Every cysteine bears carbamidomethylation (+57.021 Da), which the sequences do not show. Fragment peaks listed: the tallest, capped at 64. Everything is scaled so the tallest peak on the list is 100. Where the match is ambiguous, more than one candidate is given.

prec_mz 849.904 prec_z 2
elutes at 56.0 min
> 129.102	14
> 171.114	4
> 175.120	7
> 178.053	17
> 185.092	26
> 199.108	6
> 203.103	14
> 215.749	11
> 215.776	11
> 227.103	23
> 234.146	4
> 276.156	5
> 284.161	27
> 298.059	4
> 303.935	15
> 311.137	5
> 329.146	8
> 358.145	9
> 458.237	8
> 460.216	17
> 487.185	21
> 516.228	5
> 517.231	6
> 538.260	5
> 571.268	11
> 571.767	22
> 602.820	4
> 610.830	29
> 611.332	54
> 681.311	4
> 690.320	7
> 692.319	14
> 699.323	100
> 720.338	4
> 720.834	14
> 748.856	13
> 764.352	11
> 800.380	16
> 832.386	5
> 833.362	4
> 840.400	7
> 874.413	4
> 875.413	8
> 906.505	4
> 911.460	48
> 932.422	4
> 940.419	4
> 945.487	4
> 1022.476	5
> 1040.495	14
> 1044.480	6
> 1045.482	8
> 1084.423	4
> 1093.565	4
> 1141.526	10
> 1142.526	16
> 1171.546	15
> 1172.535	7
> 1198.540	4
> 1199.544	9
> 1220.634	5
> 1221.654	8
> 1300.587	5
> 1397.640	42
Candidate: TTVPEMEPLQDSHSK (99%)
Chemical formula: C71H115N19O27S; Theoretical neutral mass: 1697.7931 Da; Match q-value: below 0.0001; Organism: Mus musculus; Stretches of unproven order: P8-D11, S12-H13, S14-K15
Identified fragments: y2 at 234.146 | y4 at 458.237 | y8 at 911.460 | y9 at 1040.495 | y10 at 1171.546 | y11 at 1300.587 | y12 at 1397.640 | y12++ at 699.323 | y13++ at 748.856 | b2 at 203.103 | y1-H2O at 129.102 | y12-H2O++ at 690.320 | b2-H2O at 185.092 | b3-H2O at 284.161 | internal-PEM at 358.145 | internal-PEME at 487.185

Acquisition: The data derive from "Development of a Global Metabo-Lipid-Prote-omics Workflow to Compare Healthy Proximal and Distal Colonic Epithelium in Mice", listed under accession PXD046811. The specimen is from Mus musculus. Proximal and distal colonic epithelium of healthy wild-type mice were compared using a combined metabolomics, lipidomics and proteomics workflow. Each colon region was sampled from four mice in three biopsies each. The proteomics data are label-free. Experimental condition: genotype: wild type; health: healthy. The peptides result from digestion with trypsin. Which instrument and fragmentation? Q Exactive HF-X and HCD.